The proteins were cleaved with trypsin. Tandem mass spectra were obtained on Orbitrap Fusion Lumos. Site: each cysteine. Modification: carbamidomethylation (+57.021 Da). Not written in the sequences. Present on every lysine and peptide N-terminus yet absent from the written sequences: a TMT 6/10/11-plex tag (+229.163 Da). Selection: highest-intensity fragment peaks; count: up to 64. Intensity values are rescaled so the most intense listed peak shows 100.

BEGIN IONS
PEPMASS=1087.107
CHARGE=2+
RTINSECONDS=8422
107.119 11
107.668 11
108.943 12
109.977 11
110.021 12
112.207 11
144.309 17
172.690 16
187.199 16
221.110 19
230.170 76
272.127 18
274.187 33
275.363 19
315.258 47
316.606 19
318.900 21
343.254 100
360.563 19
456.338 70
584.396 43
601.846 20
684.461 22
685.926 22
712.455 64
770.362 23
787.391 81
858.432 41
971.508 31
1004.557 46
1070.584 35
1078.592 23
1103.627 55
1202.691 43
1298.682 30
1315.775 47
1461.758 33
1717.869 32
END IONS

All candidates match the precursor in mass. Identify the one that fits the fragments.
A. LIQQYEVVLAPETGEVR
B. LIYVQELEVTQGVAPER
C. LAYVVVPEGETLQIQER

Choose A, LIQQYEVVLAPETGEVR. Counting the matched b and y ions gives 16 for A, 3 for B and 1 for C.

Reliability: 99%
Matched peaks:
230.17: intact tag
274.19: y2
315.26: a1
343.25: b1
456.34: b2
584.40: b3
684.46: a4
712.46: b4
770.36: y7-NH3
787.39: y7
858.43: y8
971.51: y9
1004.56: b6
1070.58: y10
1078.59: p-NH3++
1103.63: b7
1202.69: b8
1298.68: y12
1315.78: b9
1461.76: y13
1717.87: y15